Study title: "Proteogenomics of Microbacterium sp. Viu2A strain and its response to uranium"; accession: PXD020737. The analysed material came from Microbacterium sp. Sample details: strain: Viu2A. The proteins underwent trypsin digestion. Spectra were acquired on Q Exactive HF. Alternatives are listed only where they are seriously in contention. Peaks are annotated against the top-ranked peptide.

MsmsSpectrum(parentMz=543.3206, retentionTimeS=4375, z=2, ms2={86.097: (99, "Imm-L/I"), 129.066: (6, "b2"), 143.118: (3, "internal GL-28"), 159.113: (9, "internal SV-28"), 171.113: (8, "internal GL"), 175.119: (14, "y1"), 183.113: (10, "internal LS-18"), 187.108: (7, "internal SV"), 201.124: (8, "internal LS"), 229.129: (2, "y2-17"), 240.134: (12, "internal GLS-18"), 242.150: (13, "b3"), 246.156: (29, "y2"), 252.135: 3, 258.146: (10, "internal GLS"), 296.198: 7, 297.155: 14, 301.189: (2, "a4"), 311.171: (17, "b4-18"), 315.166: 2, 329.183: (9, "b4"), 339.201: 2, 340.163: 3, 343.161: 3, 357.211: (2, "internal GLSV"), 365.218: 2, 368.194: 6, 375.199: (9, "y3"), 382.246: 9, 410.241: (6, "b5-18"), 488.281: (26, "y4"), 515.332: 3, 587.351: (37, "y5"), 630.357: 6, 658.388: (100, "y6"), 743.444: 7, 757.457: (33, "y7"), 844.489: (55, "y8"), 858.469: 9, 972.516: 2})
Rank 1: AGLSVAVLEAR, confident
Formula: C47H84N14O15; Theoretical neutral mass: 1084.6241 Da; Precursor error: +2.4 ppm; Matched intensity: 87%; Backbone bonds with an ion: 9 of 10